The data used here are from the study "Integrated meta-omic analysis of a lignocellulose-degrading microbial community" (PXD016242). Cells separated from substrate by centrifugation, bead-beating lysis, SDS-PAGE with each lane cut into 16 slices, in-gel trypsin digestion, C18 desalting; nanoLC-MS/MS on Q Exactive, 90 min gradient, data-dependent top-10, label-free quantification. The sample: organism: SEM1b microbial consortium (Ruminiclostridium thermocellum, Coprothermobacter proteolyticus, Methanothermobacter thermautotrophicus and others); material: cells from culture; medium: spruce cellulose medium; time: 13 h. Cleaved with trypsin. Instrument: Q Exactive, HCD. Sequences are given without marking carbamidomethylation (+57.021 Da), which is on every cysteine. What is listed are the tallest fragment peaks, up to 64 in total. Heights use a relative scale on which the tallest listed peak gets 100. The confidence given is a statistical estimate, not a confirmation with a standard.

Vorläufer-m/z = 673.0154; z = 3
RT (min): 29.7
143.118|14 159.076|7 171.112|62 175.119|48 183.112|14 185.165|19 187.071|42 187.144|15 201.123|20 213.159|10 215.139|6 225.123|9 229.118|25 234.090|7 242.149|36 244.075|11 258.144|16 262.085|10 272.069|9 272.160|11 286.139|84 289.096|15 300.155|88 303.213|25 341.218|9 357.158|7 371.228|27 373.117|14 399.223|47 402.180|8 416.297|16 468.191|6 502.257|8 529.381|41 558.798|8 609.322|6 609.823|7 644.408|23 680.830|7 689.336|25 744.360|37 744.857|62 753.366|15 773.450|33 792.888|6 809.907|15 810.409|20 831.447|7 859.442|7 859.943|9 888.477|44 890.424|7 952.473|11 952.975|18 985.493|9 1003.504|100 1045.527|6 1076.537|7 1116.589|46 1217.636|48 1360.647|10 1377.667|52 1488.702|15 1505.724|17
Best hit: IGEVIQCTIDDEDLIKR
Assignment confidence: 0.99
Mods: only the fixed ones
Formula: C85H145N23O31S
Mass error: +2.3 ppm
Taxon: Acetivibrio thermocellus
Observed mass: 2016.024 Da
Residues whose order the peaks leave open: none
Fragment annotation:
143.118|14[a2+] 159.076|7[int. GE-CO] 171.112|62[b2+] 175.119|48[y1+] 183.112|14[n/a] 185.165|19[int. VI-CO] 187.071|42[int. GE] 187.144|15[int. TI-CO] 201.123|20[int. EV-CO] 213.159|10[int. VI] 215.139|6[int. TI] 225.123|9[n/a] 229.118|25[int. EV] 234.090|7[int. CT-CO] 242.149|36[int. IQ] 244.075|11[int. CT-H2O] 258.144|16[n/a] 262.085|10[int. CT] 272.069|9[n/a] 272.160|11[a3+] 286.139|84[int. GEV] 289.096|15[int. QC] 300.155|88[b3+] 303.213|25[y2+] 341.218|9[int. VIQ] 357.158|7[n/a] 371.228|27[a4+] 373.117|14[n/a] 399.223|47[b4+] 402.180|8[int. IQC] 416.297|16[y3+] 468.191|6[n/a] 502.257|8[y8++] 529.381|41[y4+] 558.798|8[y9++] 609.322|6[y10++] 609.823|7[y10++ M+1] 644.408|23[y5+] 680.830|7[y11-NH3++] 689.336|25[y11++] 744.360|37[y12-H2O++] 744.857|62[y12-NH3++] 753.366|15[y12++] 773.450|33[y6+] 792.888|6[n/a] 809.907|15[y13++] 810.409|20[y13++ M+1] 831.447|7[n/a] 859.442|7[y14++] 859.943|9[y14++ M+1] 888.477|44[y7+] 890.424|7[n/a] 952.473|11[y16++] 952.975|18[y16++ M+1] 985.493|9[y8-H2O+] 1003.504|100[y8+] 1045.527|6[n/a] 1076.537|7[n/a] 1116.589|46[y9+] 1217.636|48[y10+] 1360.647|10[y11-NH3+] 1377.667|52[y11+] 1488.702|15[y12-NH3+] 1505.724|17[y12+]